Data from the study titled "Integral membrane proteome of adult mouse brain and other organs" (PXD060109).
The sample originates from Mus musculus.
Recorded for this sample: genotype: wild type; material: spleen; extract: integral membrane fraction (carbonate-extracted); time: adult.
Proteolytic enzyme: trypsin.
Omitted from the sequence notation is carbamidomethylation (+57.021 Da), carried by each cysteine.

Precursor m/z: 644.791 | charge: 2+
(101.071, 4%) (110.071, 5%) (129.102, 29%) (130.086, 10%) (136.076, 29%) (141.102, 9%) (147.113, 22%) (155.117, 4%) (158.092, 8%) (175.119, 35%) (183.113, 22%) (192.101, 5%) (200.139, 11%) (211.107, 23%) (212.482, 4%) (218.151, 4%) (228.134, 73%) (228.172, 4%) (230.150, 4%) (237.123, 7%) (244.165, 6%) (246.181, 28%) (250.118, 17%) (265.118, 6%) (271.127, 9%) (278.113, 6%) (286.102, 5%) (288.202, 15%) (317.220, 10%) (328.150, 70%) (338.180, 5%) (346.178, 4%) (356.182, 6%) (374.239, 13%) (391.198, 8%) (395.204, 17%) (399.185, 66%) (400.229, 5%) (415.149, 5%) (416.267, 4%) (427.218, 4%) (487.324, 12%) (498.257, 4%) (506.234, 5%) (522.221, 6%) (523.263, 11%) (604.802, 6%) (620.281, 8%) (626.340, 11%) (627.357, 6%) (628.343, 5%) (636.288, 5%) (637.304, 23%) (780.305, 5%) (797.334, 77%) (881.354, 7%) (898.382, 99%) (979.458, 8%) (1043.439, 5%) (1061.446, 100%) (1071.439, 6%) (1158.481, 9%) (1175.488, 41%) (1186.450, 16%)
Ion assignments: 101.071 -> immonium Q, 136.076 -> immonium Y, 158.092 -> y1-NH3, 175.119 -> y1, 200.139 -> a2, 211.107 -> b2-NH3, 228.134 -> b2, 237.123 -> internal-YT-CO, 250.118 -> internal-NY-CO, 265.118 -> internal-YT, 278.113 -> internal-NY, 338.180 -> y2, 391.198 -> b3, 395.204 -> y3, 506.234 -> y4-NH3, 522.221 -> y8-H2O++, 523.263 -> y4, 620.281 -> y5-NH3, 637.304 -> y5, 780.305 -> y6-NH3, 797.334 -> y6, 881.354 -> y7-NH3, 898.382 -> y7, 1043.439 -> y8-H2O, 1061.446 -> y8, 1175.488 -> y9
Ranked matches:
#1 INYTCNQGYR - confident
Calculated mass: 1287.5666 Da | Share of listed intensity explained: 58% | Bond coverage: 9 of 9 | Protein's organism: Mus musculus | Neutral mass: 1287.567 Da